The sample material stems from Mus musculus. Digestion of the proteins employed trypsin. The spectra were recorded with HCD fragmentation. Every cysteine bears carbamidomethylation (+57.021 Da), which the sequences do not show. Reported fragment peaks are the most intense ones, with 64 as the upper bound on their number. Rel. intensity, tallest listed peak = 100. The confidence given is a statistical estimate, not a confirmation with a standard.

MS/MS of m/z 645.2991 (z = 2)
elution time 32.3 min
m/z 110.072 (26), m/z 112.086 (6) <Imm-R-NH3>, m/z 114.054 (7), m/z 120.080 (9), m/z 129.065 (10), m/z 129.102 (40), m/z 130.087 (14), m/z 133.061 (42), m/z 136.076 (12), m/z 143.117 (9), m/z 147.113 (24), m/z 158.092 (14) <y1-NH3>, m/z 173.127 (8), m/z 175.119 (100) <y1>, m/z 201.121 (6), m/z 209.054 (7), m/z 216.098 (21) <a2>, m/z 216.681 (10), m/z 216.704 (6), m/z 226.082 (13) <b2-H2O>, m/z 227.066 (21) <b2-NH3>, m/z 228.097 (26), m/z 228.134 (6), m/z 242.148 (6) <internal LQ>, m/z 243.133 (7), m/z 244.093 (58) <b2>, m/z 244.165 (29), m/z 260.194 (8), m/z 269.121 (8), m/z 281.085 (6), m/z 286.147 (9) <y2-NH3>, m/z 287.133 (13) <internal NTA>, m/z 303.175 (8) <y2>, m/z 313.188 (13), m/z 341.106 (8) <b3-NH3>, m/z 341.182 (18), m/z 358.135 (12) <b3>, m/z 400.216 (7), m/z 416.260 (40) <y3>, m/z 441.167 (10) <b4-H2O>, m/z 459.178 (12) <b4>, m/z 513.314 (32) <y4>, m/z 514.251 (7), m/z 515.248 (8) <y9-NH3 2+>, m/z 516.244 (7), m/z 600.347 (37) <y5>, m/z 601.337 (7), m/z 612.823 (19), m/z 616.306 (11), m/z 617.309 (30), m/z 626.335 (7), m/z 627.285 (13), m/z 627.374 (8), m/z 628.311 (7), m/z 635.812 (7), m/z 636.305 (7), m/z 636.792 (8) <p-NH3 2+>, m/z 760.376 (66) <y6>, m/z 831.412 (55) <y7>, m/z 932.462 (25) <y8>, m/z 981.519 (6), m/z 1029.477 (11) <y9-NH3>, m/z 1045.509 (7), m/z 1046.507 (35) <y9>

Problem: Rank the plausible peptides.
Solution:
1) DQNTACSPLQR (prob. 0.99)

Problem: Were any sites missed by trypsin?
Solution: The peptide contains none.

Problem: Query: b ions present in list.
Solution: b2, b3 and b4.

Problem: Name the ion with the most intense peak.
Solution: m/z: 175.119 | Ion: y1 | Description: the last residue (R), charge 1+

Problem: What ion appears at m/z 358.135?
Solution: Peak at m/z 358.135, assigned b3: the first 3 residues (DQN), charge 1+.